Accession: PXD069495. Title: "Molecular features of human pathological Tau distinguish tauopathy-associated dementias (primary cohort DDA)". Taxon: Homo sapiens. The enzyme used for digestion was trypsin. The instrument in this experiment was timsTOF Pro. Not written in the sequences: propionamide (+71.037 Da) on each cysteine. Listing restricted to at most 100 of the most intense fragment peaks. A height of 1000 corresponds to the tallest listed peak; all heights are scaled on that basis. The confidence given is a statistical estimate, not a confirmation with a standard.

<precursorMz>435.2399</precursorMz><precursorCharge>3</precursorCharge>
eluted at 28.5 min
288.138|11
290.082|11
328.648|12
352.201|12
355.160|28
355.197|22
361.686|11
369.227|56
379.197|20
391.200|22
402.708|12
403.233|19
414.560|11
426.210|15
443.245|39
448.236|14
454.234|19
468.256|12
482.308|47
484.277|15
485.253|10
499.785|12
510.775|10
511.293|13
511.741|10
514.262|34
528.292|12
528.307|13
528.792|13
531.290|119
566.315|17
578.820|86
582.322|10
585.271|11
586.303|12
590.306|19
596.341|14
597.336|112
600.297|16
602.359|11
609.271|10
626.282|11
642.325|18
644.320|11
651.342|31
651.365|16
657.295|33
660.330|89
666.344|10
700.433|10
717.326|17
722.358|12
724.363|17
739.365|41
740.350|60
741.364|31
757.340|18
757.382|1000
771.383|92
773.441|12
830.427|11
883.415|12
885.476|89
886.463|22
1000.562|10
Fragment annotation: 288.14: b3-H2O, 355.16: int. PEQ, 355.20: int. KPE, 379.20: y6²⁺, 403.23: y3, 443.25: y7²⁺, 499.79: y8²⁺, 514.26: y4-NH3, 528.29: y9²⁺, 528.79: y9²⁺+i, 531.29: y4, 578.82: y10²⁺, 642.33: y5-H2O, 660.33: y5, 739.37: y6-H2O, 740.35: y6-NH3, 757.38: y6, 885.48: y7, 1000.56: b9
Assignment: FTGLKPEQVER 99%
Formula: C58H94N16O18; Theoretical neutral mass: 1302.6932 Da; Explained intensity: 65%; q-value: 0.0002; Specificity: one end was not made by the enzyme